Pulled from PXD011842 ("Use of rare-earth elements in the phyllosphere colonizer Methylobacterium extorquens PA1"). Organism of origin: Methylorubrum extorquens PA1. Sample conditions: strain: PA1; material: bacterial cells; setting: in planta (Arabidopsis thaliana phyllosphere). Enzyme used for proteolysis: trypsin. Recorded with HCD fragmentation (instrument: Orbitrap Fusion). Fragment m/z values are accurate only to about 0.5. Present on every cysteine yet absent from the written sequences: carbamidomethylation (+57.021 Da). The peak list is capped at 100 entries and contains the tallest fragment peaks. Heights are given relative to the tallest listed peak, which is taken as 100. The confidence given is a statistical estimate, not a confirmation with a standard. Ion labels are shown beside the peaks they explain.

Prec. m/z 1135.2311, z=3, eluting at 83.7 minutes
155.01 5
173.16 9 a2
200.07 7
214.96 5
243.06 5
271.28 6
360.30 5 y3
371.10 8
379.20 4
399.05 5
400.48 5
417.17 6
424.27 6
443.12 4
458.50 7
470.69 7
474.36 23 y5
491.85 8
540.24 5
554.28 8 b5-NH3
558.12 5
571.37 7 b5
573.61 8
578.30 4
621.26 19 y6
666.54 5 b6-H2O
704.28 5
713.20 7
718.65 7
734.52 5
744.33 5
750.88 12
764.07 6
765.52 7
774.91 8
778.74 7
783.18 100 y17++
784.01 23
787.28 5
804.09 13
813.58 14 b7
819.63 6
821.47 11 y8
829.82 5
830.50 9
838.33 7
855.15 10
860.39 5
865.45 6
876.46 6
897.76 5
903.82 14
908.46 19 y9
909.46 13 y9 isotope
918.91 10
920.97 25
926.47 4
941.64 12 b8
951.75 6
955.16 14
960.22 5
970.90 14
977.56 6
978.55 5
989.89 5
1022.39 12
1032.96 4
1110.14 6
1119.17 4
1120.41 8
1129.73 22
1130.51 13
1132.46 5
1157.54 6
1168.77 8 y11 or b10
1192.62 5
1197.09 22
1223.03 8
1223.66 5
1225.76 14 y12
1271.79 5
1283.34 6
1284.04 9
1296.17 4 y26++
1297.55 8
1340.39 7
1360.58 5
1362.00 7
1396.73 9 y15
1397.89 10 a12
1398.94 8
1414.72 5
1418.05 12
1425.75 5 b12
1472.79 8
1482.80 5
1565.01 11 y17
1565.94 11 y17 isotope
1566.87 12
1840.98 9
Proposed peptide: SLNQQLEQAREQAQSQPAGGGGFLSSIFGGGQR (99%)
Mods: none
Precursor mass error: +1.5 ppm
Intensity explained: 34%